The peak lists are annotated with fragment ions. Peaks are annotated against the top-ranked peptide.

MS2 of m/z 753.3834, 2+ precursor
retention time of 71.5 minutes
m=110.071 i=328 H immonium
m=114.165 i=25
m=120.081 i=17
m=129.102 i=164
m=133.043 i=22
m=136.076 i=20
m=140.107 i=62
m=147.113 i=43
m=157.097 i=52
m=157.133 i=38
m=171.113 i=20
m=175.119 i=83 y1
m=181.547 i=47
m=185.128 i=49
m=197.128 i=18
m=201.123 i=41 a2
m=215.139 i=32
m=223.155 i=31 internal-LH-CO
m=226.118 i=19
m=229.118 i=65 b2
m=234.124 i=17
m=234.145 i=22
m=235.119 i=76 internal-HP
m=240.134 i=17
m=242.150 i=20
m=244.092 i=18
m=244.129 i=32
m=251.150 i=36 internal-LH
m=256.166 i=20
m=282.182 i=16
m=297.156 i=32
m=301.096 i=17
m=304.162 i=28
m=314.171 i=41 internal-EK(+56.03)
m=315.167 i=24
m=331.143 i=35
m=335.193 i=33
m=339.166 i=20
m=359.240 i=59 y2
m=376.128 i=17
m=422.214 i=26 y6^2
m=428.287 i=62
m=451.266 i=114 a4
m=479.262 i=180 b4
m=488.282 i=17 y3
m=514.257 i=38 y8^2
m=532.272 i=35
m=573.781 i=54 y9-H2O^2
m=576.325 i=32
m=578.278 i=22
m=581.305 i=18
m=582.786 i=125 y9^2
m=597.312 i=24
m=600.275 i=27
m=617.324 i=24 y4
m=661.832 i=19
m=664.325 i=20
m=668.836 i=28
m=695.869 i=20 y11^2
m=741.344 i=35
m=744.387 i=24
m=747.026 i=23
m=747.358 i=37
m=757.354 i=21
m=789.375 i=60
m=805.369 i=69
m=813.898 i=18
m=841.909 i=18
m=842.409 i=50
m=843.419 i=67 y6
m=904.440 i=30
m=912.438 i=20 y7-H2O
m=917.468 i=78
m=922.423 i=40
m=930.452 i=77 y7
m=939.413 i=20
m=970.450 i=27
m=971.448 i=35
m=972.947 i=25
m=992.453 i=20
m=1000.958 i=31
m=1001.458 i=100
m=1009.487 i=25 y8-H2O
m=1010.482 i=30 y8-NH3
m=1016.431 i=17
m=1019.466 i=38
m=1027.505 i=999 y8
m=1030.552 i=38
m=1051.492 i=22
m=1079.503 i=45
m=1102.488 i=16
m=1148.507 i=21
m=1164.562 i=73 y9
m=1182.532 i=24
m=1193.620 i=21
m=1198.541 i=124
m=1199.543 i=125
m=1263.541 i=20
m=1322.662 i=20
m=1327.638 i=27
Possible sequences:
- DLLHPSPEEEK(+56.03)R (prob. 0.90)
PTMs: propionylation on K11
Elemental formula: C65H104N18O23
Calculated mass: 1504.7522 Da
Mass error: +0.0 ppm
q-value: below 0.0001
Source protein: Small ribosomal subunit protein eS27 (RPS27, P42677)
Organism: Homo sapiens
Neutral mass: 1504.752 Da

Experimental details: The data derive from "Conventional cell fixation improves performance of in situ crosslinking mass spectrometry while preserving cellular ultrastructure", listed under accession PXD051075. Species in the dataset: Escherichia coli and Homo sapiens. Experimental condition: strain: A549; material: cells; treatment: 4% formaldehyde fixation; dose: 1 mM labeling reagent; time: 30 min labeling; medium: Ham's F-12K with 10% FBS. The digestion used trypsin. Instrument used: Orbitrap Eclipse. Fragmentation used: HCD.